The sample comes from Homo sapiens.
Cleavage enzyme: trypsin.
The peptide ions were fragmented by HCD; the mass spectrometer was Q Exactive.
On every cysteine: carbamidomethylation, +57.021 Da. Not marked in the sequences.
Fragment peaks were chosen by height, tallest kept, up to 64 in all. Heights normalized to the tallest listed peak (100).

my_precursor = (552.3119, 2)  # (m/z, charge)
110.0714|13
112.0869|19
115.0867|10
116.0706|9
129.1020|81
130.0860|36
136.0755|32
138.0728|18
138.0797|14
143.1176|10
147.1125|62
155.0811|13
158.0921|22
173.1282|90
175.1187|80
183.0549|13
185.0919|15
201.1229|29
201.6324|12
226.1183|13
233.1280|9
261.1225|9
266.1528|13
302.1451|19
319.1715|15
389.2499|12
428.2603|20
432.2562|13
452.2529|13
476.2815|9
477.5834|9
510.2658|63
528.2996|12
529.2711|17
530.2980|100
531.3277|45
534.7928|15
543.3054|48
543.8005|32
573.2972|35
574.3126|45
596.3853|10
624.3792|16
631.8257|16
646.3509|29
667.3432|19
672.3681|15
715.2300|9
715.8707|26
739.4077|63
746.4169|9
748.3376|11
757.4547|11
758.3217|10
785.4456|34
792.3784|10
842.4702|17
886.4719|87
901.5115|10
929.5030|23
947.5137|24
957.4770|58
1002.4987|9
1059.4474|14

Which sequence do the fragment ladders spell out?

From precursor m/z 552.3119 and charge 2+, the neutral mass comes to 1102.609 Da.

Reading from the C-terminal end, the y series starts at water plus a proton (19.018):
y1 175.1187: +156.1009 = R
y3 319.1715: +144.0528 = a gap consistent with G + S
y4 432.2562: +113.0847 = L/I
y5 531.3277: +99.0715 = V
y6 646.3509: +115.0232 = D
Last y ion to whole peptide (MH+): 457.27 = residues left unassigned

Stepping through the b ions from the N-terminus, beginning from a proton (1.007):
b2 201.1229: +200.1156 = a gap consistent with L/I + S, or T + V
b(n) 573.2972: +372.1743 = possibly W + W
b(n) 672.3681: +99.0709 = V
b(n) 785.4456: +113.0775 = L/I
b(n) 842.4702: +57.0246 = G
b(n) 929.5030: +87.0328 = S
Step from the last b ion to MH+ less water: 156.10 = R

Given the precursor mass, the b ion at 201.1229 and the y ion at 646.3509 break bonds that are 257.15 apart: a gap consistent with E + K, or R + T

Putting the steps together: <gap 200.1156><gap 257.15>DVLGSR. This is not a full sequence. I and L are not distinguished.

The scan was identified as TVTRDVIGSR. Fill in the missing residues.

200.1156 = TV (calculated 200.116)
257.15 = TR (calculated 257.149)
Whole peptide: calculated 1102.609 Da, measured 1102.609.

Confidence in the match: high
Peak labels: 112.09 (imm(R-NH3)), 158.09 (y1-NH3), 173.13 (a2), 175.12 (y1), 201.12 (b2), 302.15 (y3-NH3), 319.17 (y3), 432.26 (y4), 452.25 (y8++), 531.33 (y5), 543.31 (p-H2O++), 543.80 (p-NH3++), 573.30 (b5), 646.35 (y6), 672.37 (b6), 757.45 (a7), 785.45 (b7), 842.47 (b8), 886.47 (y8-NH3), 901.51 (a9), 929.50 (b9)